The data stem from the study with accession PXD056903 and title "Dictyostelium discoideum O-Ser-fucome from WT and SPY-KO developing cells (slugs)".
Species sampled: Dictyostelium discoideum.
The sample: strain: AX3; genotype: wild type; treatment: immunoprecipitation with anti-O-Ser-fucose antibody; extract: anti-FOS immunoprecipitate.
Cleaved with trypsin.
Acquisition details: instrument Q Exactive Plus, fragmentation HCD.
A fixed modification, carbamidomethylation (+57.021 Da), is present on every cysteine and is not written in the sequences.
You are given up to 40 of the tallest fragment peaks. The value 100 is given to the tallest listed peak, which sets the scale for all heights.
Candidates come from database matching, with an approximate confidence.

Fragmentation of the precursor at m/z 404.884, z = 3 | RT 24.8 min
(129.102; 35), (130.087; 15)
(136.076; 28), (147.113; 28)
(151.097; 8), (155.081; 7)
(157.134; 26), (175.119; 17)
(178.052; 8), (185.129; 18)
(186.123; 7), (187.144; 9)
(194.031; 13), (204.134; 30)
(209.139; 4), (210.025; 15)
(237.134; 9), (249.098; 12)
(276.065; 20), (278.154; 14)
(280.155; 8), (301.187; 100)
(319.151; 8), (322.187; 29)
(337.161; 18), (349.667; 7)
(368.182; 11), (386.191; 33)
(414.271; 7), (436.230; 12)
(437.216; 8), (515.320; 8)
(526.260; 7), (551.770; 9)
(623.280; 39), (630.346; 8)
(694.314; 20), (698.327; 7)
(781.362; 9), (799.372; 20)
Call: AQHVFDTLPGK
ID confidence: 0.99
Mods: none | Matched intensity: 51% | Cleavages seen: 8 of 10 | From protein: T-complex protein 1 subunit epsilon (cct5, Q54TD3) | Organism: Dictyostelium discoideum | Observed mass: 1211.630 Da | Residues whose order the peaks leave open: A1-H3
Matched peaks:
147.113	y1
204.134	y2
301.187	y3
151.097	y3 2+
414.271	y4
515.320	y5
630.346	y6
337.161	b3
436.230	b4
698.327	b6
349.667	b6 2+
799.372	b7
129.102	y1-H2O
130.087	y1-NH3
186.123	y2-H2O
319.151	b3-H2O
781.362	b7-H2O
155.081	int PG
209.139	int HV-CO
237.134	int HV